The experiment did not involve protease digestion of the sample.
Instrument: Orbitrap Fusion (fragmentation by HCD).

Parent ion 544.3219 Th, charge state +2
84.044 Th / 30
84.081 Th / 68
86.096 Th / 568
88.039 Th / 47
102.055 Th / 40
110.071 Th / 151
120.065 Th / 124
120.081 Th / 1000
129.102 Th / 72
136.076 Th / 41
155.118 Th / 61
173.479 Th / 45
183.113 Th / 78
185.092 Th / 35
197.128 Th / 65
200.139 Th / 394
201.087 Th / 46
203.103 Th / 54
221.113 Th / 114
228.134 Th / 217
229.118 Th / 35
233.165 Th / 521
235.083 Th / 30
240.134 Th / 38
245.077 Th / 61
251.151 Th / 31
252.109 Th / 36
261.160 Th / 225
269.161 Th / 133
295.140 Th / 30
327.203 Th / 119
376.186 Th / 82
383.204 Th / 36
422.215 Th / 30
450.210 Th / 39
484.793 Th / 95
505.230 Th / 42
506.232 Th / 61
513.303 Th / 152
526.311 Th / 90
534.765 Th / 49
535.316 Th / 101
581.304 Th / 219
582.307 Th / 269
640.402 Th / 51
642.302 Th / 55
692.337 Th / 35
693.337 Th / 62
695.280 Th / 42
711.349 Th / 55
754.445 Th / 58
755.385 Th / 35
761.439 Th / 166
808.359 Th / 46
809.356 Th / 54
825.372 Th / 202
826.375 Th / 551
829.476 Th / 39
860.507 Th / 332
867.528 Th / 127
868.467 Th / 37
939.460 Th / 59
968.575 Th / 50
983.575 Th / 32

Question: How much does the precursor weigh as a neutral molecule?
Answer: In daltons, 1086.629, from (m/z − 1.00728) × 2.

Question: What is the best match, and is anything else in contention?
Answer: NLVEKGILTT (prob. 99%)

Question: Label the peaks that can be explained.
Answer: {"86.10": "L/I immonium", "200.14": "a2", "860.51": "y8", "228.13": "b2", "761.44": "y7", "867.53": "b8", "120.07": "y1", "327.20": "b3", "221.11": "y2", "535.32": "parent-H2O^2", "484.79": "b9^2", "84.08": "K-NH3 immonium", "754.45": "b7", "203.10": "y2-H2O", "968.58": "b9", "102.06": "y1-H2O", "84.04": "E-H2O immonium"}
Probably mixed in: FLDEPTNHL (2+, m/z 543.27): b2 261.16, y2 269.16, b3 376.19, y3 383.20, b4 505.23, y5 581.30, y7 825.37